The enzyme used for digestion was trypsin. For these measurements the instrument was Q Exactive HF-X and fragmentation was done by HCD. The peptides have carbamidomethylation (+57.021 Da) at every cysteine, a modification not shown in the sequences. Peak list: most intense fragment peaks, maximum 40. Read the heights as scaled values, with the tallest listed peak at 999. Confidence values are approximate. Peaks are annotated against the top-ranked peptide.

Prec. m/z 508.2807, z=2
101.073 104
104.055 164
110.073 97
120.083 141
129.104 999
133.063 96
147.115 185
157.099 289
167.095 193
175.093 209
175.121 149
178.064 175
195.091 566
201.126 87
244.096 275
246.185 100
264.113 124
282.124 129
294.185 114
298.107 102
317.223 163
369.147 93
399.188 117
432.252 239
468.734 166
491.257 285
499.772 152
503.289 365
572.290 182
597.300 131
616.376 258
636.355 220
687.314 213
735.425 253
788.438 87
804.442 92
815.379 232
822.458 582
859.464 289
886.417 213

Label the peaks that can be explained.
mz,ion
147.115,y1
246.185,y2
317.223,y3
432.252,y4
503.289,y5
616.376,y6
859.464,y8
157.099,b2
129.104,a2
499.772,precursor-17^2
101.073,imm. Q

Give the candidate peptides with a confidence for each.
GVDQLAN[Deamidated]AVK
Certainty: near certain, 99%
Other candidates: none

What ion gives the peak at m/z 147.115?
You are looking at y1 at m/z 147.115, which corresponds to the last residue (K), charge 1+.

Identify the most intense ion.
m/z 129.104 corresponds to a2, i.e. the first 2 residues (GV), charge 1+, minus CO.

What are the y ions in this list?
y1, y2, y3, y4, y5, y6 and y8.

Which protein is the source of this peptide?
Chaperonin GroEL (groL, A0A1D2LTB7, Brochothrix thermosphacta), residues 18 to 27.